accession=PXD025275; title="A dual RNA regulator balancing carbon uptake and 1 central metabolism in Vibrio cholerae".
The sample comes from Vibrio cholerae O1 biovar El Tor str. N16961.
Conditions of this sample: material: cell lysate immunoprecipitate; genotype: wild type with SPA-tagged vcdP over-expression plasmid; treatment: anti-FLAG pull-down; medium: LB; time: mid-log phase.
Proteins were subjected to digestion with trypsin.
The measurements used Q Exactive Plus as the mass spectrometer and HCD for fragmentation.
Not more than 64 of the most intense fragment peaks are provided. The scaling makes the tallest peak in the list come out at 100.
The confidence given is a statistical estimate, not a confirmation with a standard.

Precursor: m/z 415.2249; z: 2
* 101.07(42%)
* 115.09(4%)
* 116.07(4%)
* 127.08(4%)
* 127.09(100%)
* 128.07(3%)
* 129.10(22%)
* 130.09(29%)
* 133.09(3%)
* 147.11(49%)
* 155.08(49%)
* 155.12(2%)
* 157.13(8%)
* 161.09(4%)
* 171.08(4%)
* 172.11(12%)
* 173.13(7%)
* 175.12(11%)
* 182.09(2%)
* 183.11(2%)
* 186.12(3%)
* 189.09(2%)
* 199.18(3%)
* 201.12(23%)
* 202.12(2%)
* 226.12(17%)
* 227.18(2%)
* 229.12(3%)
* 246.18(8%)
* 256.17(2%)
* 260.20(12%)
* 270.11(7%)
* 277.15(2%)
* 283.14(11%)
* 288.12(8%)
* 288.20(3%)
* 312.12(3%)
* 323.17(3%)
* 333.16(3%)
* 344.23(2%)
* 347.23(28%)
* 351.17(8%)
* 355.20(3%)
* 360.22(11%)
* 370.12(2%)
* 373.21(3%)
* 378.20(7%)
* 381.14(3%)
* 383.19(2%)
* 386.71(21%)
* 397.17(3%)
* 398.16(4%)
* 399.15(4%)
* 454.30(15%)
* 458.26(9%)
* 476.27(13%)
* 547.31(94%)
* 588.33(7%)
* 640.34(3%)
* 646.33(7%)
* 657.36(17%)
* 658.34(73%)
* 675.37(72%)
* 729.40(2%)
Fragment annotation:
147.11 y1
260.20 y2
347.23 y3
476.27 y4
547.31 y5
675.37 y6
386.71 y7 2+
155.08 b2
283.14 b3
129.10 y1-H2O
130.09 y1-NH3
458.26 y4-H2O
657.36 y6-H2O
658.34 y6-NH3
378.20 y7-NH3 2+
127.09 a2
173.13 internal SI-CO
183.11 internal SI-H2O
201.12 internal SI
226.12 internal PQ
270.11 internal AES-H2O
288.12 internal AES
101.07 imm(Q)
First choice: GPQAESIK [0.99]
Modifications: none
Calculated mass: 828.4341 Da
Mass error: +1.3 ppm
Cleavages seen: 7 of 7
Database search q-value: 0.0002
Organism: Vibrio cholerae
Observed mass: 828.435 Da
Order not shown by the fragments: none